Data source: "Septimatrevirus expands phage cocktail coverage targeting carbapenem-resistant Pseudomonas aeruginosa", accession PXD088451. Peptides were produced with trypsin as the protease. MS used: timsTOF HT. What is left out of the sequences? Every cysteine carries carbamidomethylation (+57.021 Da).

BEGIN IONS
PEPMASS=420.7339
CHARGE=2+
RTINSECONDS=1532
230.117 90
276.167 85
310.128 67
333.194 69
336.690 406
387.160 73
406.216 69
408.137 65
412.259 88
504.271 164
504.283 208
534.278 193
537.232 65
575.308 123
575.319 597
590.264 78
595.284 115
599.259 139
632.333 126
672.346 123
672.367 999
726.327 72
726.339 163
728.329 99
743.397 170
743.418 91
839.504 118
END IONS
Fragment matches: [(276.167, "y2"), (504.283, "y4"), (575.319, "y5"), (672.367, "y6"), (336.690, "y6++"), (743.397, "y7")]
Peptide: PAPAVETR 0.99
Elemental formula: C36H61N11O12
Calculated mass: 839.4501 Da
Error: +3.7 ppm
Intensity explained: 53%
Order not fixed by the main ion series: V5-E6, T7-R8